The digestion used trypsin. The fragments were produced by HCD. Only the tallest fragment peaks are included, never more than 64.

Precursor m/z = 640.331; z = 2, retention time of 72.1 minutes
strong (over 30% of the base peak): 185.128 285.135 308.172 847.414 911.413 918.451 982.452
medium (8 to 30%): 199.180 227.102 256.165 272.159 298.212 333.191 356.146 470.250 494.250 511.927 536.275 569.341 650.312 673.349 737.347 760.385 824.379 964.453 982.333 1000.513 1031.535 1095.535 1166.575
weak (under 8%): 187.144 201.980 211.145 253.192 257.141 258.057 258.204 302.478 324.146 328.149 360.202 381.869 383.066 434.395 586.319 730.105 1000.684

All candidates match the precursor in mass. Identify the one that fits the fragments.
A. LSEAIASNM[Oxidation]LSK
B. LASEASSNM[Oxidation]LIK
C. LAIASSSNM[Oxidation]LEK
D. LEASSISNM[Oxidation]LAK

C fits best.

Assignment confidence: very high
Annotated peaks: 536.275 (y4); 650.312 (y5 +N); 737.347 (y6 +S); 824.379 (y7 +S); 911.413 (y8 +S); 982.452 (y9 +A); 1095.535 (y10 +I); 1166.575 (y11 +A); 185.128 (b2 +LA); 298.212 (b3 +I); 586.319 (y5-CH4SO); 673.349 (y6-CH4SO); 760.385 (y7-CH4SO); 847.414 (y8-CH4SO); 918.451 (y9-CH4SO); 1031.535 (y10-CH4SO); 256.165 (int(AIA)); 272.159 (int(IAS))